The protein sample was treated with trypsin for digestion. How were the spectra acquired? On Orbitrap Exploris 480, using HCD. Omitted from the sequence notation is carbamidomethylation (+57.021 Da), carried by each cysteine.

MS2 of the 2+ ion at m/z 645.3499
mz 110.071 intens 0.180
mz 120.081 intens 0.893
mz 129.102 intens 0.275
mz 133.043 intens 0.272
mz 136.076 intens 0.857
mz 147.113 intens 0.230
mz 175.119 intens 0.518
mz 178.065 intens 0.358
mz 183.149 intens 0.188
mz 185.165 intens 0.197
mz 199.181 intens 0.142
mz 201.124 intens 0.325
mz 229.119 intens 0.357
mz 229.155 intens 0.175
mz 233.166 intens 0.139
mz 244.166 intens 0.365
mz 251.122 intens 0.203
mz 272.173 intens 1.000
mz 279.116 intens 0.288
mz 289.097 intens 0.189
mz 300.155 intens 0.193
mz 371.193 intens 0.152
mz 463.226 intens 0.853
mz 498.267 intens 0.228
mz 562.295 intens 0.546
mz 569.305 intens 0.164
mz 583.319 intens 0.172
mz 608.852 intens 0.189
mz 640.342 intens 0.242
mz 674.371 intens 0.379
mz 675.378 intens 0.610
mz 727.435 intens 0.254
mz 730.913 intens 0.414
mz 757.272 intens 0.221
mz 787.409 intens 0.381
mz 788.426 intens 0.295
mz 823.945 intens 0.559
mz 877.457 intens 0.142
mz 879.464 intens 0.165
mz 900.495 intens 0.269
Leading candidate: IDIAFFPVDPR
Est. probability: 0.95
Molecular formula: C62H92N14O16
Calculated mass: 1288.6816 Da
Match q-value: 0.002
Observed mass: 1288.685 Da
Explained peaks: 120.081 [Imm-F] | 175.119 [y1] | 201.124 [a2] | 229.119 [b2] | 272.173 [y2] | 300.155 [internal DIA] | 583.319 [y5] | 877.457 [y7]
Further peaks fit a co-eluting peptide: MFILFAAPPER (2+), giving 279.116 [b2] | 498.267 [y4] | 569.305 [y5] | 640.342 [y6] | 787.409 [y7] | 900.495 [y8]